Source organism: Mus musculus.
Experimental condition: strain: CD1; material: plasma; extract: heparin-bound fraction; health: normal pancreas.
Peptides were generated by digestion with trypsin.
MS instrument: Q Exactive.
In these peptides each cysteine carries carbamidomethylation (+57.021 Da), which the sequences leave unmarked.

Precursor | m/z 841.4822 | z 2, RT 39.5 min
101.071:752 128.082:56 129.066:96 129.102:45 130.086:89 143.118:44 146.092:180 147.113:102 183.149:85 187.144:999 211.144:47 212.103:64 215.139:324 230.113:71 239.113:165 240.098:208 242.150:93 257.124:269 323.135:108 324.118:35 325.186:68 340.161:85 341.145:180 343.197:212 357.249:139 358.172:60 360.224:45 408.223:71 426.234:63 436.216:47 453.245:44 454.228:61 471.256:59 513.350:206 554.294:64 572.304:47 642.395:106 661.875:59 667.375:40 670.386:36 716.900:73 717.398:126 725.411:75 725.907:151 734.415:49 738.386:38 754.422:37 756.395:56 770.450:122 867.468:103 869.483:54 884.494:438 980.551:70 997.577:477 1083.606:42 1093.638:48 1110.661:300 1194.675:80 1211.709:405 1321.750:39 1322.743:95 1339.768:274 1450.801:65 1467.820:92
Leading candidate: TLQQTLLNQERPIK
Match probability: 99%
Mods: none
Molecular formula: C73H128N22O23
Monoisotopic mass: 1680.9523 Da
Bonds covered: 11 of 13
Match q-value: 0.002
Organism: Mus musculus
Precursor neutral mass: 1680.950 Da
Ion assignments:
- 147.11: y1
- 357.25: y3
- 513.35: y4
- 642.40: y5
- 770.45: y6
- 884.49: y7
- 997.58: y8
- 1110.66: y9
- 1211.71: y10
- 1339.77: y11
- 670.39: y11++
- 1467.82: y12
- 734.42: y12++
- 215.14: b2
- 343.20: b3
- 471.26: b4
- 572.30: b5
- 129.10: y1-H2O
- 130.09: y1-NH3
- 867.47: y7-NH3
- 980.55: y8-NH3
- 1093.64: y9-NH3
- 1194.68: y10-NH3
- 1321.75: y11-H2O
- 1322.74: y11-NH3
- 661.88: y11-NH3++
- 1450.80: y12-NH3
- 725.41: y12-H2O++
- 725.91: y12-NH3++
- 325.19: b3-H2O
- 453.25: b4-H2O
- 454.23: b4-NH3
- 554.29: b5-H2O
- 667.38: b6-H2O
- 187.14: a2
- 183.15: int(PI-CO)
- 211.14: int(PI)
- 212.10: int(QT-H2O)
- 230.11: int(QT)
- 242.15: int(LQ)
- 257.12: int(QQ)
- 340.16: int(QQT-H2O)
- 358.17: int(QQT)
- 101.07: immonium Q